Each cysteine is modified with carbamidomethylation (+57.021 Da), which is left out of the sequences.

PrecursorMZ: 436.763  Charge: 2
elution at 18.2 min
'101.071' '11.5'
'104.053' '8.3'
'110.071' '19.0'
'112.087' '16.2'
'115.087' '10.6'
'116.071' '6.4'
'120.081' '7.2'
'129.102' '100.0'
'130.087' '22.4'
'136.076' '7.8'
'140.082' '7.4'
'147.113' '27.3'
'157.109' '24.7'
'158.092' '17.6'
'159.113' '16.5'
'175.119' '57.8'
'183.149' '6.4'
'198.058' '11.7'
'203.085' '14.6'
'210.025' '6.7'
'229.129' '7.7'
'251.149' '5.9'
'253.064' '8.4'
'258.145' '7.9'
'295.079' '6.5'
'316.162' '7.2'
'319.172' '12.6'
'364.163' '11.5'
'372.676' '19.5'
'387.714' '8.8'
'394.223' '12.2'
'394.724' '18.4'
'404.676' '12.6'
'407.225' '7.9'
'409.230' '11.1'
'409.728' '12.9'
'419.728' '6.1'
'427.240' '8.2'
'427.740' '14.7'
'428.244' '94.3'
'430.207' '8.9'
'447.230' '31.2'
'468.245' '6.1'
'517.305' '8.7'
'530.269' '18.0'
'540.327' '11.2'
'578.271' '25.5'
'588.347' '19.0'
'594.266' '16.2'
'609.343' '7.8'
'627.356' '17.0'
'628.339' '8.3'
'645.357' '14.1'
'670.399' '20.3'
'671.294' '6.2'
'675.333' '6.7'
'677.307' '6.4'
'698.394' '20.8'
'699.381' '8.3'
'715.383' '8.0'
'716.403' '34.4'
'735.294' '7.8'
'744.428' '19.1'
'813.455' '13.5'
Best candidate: KVQELQK (99%)
Molecular formula: C38H69N11O12 | Theoretical neutral mass: 871.5127 Da | Share of listed intensity explained: 32% | Bonds covered: 4 of 6 | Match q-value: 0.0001 | Organism: Mus musculus | Order not shown by the fragments: E4-Q6
Peak assignments:
mz,ion
101.071,imm Q
129.102,y1-H2O
130.087,y1-NH3
147.113,y1
258.145,y2-NH3
428.244,precursor-NH3++
468.245,b4-NH3
517.305,y4
627.356,y5-H2O
628.339,y5-NH3
645.357,y5
744.428,y6

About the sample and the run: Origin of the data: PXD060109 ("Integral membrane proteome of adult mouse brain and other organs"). This one is from Mus musculus. Sample conditions: genotype: wild type; material: kidney; extract: integral membrane fraction (carbonate-extracted); time: adult. Enzyme used for proteolysis: trypsin.